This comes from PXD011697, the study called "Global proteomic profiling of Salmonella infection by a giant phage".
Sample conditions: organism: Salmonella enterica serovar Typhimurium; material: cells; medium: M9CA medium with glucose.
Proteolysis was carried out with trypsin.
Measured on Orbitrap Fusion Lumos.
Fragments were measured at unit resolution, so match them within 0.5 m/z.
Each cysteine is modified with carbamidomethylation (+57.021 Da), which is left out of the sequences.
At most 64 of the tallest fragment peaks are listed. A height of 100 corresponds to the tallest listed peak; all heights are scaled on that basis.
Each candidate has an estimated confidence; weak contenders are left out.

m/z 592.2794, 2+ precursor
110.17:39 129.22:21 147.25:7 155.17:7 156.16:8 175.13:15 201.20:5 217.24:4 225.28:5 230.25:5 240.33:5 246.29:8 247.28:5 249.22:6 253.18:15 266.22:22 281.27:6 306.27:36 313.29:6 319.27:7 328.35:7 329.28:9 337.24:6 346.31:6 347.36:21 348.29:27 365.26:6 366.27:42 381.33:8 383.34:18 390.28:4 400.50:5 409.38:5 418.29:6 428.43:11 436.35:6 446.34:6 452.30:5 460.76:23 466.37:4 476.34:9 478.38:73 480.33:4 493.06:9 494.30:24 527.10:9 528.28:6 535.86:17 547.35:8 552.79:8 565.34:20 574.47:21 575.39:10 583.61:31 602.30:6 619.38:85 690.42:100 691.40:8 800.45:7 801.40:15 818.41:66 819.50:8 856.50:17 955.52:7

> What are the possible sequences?
  LDHQAPSEMR | 0.99

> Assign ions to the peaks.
[(175.13, "y1+"), (306.27, "y2+"), (619.38, "y5+"), (690.42, "y6+"), (818.41, "y7+"), (955.52, "y8+"), (478.38, "y8++"), (535.86, "y9++"), (366.27, "b3+"), (494.30, "b4+"), (565.34, "b5+"), (418.29, "y3-NH3+"), (602.30, "y5-NH3+"), (800.45, "y7-H2O+"), (801.40, "y7-NH3+"), (348.29, "b3-H2O+"), (476.34, "b4-H2O+"), (547.35, "b5-H2O+"), (201.20, "a2+"), (466.37, "a4+"), (583.61, "p-H2O++"), (110.17, "imm(H)"), (691.40, "y6+ M+1"), (819.50, "y7+ M+1")]